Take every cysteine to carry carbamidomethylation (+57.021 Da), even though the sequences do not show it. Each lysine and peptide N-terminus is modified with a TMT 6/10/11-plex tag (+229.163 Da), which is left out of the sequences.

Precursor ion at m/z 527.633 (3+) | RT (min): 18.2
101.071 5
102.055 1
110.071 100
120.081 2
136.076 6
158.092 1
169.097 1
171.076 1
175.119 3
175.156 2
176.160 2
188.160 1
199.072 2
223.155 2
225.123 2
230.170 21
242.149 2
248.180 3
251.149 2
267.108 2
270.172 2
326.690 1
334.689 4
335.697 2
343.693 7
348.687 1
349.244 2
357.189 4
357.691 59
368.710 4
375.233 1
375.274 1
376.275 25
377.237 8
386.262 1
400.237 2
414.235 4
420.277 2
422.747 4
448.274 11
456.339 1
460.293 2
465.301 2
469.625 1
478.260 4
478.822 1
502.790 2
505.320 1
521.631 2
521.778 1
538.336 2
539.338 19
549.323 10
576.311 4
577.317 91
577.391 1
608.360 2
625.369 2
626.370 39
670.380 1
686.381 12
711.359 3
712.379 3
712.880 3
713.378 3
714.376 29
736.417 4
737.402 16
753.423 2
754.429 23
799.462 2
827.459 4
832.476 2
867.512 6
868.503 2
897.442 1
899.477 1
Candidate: FAEHLQSYK [0.99]
Calculated monoisotopic mass: 1579.8764 Da | Backbone bonds with an ion: 8 of 8 | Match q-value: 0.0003 | Observed mass: 1579.877 Da
Marked peaks: 101.071 Imm-Q, 102.055 Imm-E, 110.071 Imm-H, 120.081 Imm-F, 136.076 Imm-Y, 223.155 internal HL-28, 230.170 intact tag, 242.149 internal LQ, 251.149 internal HL, 267.108 internal EH, 270.172 y2^2, 348.687 b4-18^2, 349.244 a1, 357.691 b4^2, 368.710 y4-18^2, 376.275 y1, 377.237 b1, 414.235 b5^2, 420.277 a2, 448.274 b2, 478.260 b6^2, 502.790 y6^2, 521.631 parent-18^3, 521.778 b7^2, 539.338 y2, 549.323 a3, 577.317 b3, 608.360 y3-18, 626.370 y3, 686.381 a4, 714.376 b4, 736.417 y4-18, 737.402 y4-17, 754.429 y4, 799.462 a5, 827.459 b5, 867.512 y5

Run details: organism=Gallus gallus. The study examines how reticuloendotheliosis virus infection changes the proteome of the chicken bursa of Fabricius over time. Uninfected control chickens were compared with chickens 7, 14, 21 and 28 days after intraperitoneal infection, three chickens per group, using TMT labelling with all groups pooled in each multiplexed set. Sample conditions: strain: specific-pathogen-free chicken; material: bursa of Fabricius; fraction: 8. The enzyme used for digestion was trypsin. These are HCD spectra acquired on Q Exactive Plus.